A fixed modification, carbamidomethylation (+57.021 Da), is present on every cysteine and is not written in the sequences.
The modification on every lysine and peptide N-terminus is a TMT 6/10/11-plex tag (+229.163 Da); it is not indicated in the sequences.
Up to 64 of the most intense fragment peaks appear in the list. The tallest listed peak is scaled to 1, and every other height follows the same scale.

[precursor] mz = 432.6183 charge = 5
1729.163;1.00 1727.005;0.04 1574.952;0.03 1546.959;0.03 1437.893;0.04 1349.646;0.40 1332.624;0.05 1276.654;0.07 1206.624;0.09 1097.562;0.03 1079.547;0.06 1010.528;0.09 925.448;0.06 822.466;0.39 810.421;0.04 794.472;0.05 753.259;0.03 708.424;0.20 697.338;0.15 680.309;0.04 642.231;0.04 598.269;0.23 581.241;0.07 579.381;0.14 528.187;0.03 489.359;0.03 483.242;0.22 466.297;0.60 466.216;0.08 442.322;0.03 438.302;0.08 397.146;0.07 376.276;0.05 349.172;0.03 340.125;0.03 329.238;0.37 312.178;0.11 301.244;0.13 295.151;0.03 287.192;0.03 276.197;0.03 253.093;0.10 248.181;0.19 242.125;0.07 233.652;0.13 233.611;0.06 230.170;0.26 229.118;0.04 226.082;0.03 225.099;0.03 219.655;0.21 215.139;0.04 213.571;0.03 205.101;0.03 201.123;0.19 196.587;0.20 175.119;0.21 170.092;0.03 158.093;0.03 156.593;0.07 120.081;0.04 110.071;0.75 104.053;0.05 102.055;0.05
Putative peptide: VHLENMGSHDIVDGNHR - 99%
Mods: only the fixed ones | Elemental formula: C87[13C]4H144N29[15N]O29S | Mass error: +0.5 ppm | Bonds covered: 14 of 16 | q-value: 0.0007 | Order not shown by the fragments: M6-G7, G14-N15
Assignments:
1729.163;1.00[?] 1727.005;0.04[?] 1574.952;0.03[?] 1546.959;0.03[?] 1437.893;0.04[?] 1349.646;0.40[b10] 1332.624;0.05[b10-NH3] 1276.654;0.07[?] 1206.624;0.09[?] 1097.562;0.03[b8] 1079.547;0.06[b8-H2O] 1010.528;0.09[b7] 925.448;0.06[y8] 822.466;0.39[b5] 810.421;0.04[y7] 794.472;0.05[a5] 753.259;0.03[?] 708.424;0.20[b4] 697.338;0.15[y6] 680.309;0.04[y6-NH3] 642.231;0.04[?] 598.269;0.23[y5] 581.241;0.07[y5-NH3] 579.381;0.14[b3] 528.187;0.03[?] 489.359;0.03[?] 483.242;0.22[y4] 466.297;0.60[b2] 466.216;0.08[y4-NH3] 442.322;0.03[?] 438.302;0.08[a2] 397.146;0.07[internal GSHD] 376.276;0.05[?] 349.172;0.03[y6++] 340.125;0.03[internal SHD] 329.238;0.37[b1] 312.178;0.11[y2] 301.244;0.13[a1] 295.151;0.03[y2-NH3] 287.192;0.03[?] 276.197;0.03[?] 253.093;0.10[internal HD] 248.181;0.19[?] 242.125;0.07[y4++] 233.652;0.13[b2++] 233.611;0.06[y4-NH3++] 230.170;0.26[intact tag] 229.118;0.04[internal DI] 226.082;0.03[?] 225.099;0.03[internal SH] 219.655;0.21[?] 215.139;0.04[?] 213.571;0.03[?] 205.101;0.03[y3-NH3++] 201.123;0.19[internal DI-CO] 196.587;0.20[?] 175.119;0.21[y1] 170.092;0.03[?] 158.093;0.03[y1-NH3] 156.593;0.07[y2++] 120.081;0.04[?] 110.071;0.75[Imm-H] 104.053;0.05[Imm-M] 102.055;0.05[Imm-E]

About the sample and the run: The sample originates from Homo sapiens. The sample: material: esophageal biopsy; multiplexed: Barrett's esophagus, paired adjacent normal and non-Barrett's control biopsies. Digestion: trypsin. The data come from Q Exactive HF-X. Multiply charged fragments may be listed at their singly charged m/z, since the data were charge-deconvoluted.